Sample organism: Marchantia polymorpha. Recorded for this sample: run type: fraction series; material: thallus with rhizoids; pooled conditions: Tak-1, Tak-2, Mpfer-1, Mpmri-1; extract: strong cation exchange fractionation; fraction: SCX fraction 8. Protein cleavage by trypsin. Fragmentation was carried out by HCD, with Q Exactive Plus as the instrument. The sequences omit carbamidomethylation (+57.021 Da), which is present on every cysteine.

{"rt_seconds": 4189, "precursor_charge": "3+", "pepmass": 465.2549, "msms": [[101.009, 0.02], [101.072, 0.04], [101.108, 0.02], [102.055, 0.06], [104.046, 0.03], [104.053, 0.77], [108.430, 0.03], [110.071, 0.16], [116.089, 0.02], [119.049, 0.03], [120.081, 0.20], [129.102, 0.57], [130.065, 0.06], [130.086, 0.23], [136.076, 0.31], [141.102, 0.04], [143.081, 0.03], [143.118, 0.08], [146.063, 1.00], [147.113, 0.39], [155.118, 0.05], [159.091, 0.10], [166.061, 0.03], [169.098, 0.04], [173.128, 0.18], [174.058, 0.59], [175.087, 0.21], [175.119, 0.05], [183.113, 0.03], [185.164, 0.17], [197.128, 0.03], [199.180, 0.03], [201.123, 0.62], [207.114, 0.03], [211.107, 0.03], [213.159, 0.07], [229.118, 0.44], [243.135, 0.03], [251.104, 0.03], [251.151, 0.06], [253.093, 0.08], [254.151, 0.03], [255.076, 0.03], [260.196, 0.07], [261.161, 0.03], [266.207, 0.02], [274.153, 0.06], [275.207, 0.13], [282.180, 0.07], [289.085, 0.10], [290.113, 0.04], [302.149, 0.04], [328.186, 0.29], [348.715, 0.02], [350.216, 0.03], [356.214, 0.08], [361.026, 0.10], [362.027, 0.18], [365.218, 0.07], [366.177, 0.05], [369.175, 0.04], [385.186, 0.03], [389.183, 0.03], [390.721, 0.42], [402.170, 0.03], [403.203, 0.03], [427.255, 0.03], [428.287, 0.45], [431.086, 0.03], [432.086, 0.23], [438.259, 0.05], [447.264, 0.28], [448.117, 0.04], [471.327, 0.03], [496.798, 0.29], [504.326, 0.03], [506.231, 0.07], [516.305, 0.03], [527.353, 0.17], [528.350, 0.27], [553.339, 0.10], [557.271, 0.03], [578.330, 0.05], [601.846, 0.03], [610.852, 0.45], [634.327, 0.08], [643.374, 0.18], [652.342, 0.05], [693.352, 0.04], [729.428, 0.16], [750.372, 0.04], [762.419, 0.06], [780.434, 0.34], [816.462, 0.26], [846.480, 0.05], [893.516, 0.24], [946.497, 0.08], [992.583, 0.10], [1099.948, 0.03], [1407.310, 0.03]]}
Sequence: [+42.0106]-MDIVIHDGPVKK
ID confidence: high, 99%
Other possibilities: n/a
PTMs: acetylation on the N-terminus
Explained intensity: 65%
Backbone bonds with an ion: 10 of 11
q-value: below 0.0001
Precursor neutral mass: 1392.743 Da
Peak assignments: a1 at 146.063 | Imm-M at 104.053 | int DI-CO at 201.123 | b1 at 174.058 | y1-H2O at 129.102 | y11++ at 610.852 | int DI at 229.118 | y7++ at 390.721 | y1 at 147.113 | y7 at 780.434 | y9++ at 496.798 | int DIV at 328.186 | y8++ at 447.264 | y5 at 528.350 | y8 at 893.516 | y1-NH3 at 130.086 | y6 at 643.374 | int IV-CO at 185.164 | Imm-H at 110.071 | y2 at 275.207 | y10++ at 553.339 | y9 at 992.583 | b2 at 289.085 | int HD at 253.093 | int IV at 213.159 | y7-H2O at 762.419 | int IH at 251.151 | y8-H2O++ at 438.259 | int IHD at 366.177 | int DGPV at 369.175 | int VIH at 350.216 | int GPV at 254.151 | b3 at 402.170 | int PV at 197.128 | y4 at 471.327 | y11-H2O++ at 601.846 | Imm-K at 101.108